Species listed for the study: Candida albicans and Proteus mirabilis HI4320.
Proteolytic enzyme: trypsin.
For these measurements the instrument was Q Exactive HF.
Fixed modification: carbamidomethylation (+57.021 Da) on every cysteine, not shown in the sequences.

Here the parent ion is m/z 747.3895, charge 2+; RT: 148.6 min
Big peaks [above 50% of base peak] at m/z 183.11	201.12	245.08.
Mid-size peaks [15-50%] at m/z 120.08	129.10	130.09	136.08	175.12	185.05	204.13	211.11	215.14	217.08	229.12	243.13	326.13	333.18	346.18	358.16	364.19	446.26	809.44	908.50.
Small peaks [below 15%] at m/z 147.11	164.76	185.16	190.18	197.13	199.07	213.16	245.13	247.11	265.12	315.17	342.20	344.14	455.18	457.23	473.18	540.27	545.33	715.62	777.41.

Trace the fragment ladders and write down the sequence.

Precursor m/z 747.3895, charge 2+, neutral mass 1492.764 Da.

Reading the y ions from the C-terminus, with water plus a proton (19.018) as the start:
y1 147.11: +128.09 = K
y2 204.13: +57.02 = G
y3 333.18: +129.05 = E
y4 446.26: +113.08 = L/I
y5 545.33: +99.07 = V
y7 809.44: +264.11 = a gap that could be T + Y
y8 908.50: +99.06 = V
Intact peptide (MH+) less the final y ion: 585.27 = a gap (residues unknown)

b ions, from the N-terminus, starting at a proton (1.007):
b2 229.12: +228.11 = a gap that could be D + L/I, or E + V, or M + P
b3 344.14: +115.02 = D
b4 473.18: +129.04 = E

b 473.18 plus y 908.50 differs from the neutral mass plus two protons by 113.10 = L/I

Together the steps give <gap 228.11>DELV<gap 264.11>VLEGK, with each open stretch written as its mass. L = Leu or Ile.

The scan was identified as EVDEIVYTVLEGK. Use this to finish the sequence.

228.11 Da is EV, whose residues add up to 228.111.
264.11 Da is YT, whose residues add up to 264.111.
Whole peptide: calculated 1492.766 Da, measured 1492.764.

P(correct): 99%
Peaks accounted for:
y1: 147.11
y2: 204.13
y3: 333.18
y4: 446.26
y5: 545.33
y7: 809.44
y8: 908.50
b2: 229.12
b3: 344.14
b4: 473.18
y1-H2O: 129.10
y1-NH3: 130.09
y3-H2O: 315.17
b2-H2O: 211.11
b3-H2O: 326.13
b4-H2O: 455.18
a2: 201.12
int. IV-CO: 185.16
int. IV: 213.16
int. EI-CO: 215.14
int. DE-CO: 217.08
int. EI: 243.13
int. DE: 245.08
int. YT-H2O: 247.11
int. YT: 265.12
int. EIV: 342.20
int. VYT-H2O: 346.18
int. DEI: 358.16
int. VYT: 364.19
immonium Y: 136.08